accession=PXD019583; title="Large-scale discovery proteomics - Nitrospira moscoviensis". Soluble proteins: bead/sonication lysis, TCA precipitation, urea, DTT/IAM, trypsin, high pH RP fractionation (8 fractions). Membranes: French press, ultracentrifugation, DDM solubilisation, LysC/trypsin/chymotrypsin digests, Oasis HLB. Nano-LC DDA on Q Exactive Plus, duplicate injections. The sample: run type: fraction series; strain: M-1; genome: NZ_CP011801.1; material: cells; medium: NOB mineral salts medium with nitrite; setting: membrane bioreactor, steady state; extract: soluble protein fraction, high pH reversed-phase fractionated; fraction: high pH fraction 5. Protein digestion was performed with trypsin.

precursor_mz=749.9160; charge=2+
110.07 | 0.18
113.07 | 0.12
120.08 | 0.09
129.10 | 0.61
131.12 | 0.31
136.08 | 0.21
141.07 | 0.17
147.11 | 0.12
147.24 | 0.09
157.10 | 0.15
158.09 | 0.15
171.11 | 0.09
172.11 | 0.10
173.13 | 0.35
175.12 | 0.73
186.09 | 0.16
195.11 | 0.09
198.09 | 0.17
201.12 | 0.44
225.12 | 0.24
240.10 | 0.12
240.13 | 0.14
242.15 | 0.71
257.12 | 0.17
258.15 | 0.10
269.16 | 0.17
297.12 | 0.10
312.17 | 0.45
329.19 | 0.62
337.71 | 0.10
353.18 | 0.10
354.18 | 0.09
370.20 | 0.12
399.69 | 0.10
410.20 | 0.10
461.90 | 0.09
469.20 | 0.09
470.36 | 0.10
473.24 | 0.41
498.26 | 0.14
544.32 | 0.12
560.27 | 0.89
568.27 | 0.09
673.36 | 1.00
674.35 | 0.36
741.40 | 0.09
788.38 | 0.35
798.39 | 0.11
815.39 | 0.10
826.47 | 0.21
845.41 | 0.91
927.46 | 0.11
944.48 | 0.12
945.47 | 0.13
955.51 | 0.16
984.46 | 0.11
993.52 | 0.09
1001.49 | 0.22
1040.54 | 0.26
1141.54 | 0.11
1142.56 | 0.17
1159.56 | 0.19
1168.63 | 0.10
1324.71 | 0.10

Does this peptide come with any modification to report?
The answer is no.

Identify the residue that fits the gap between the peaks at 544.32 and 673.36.
The step is 129.04; glutamate (E) has residue mass 129.04 and matches it.

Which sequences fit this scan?
SLLQLRDELQQR
Confidence: 0.99
Could also be: none

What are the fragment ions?
y1-NH3 158.09, a2 173.13, y1 175.12, b2 201.12, y4 544.32, y5 673.36, prec-NH3++ 741.40, y6 788.38, b7 826.47, y7-NH3 927.46, y7 944.48, y7 iso1 945.47, b8 955.51, y8-NH3 1040.54, b11 1324.71
Likely co-fragmented peptide: LQQGASGSSLGVGTGVGDISGSPGR, 3+, precursor 748.71. Ions: b2 242.15, y3 329.19, b3 370.20, y5 473.24, b5 498.26, y6 560.27, y9 845.41, y11 1001.49, y13 1159.56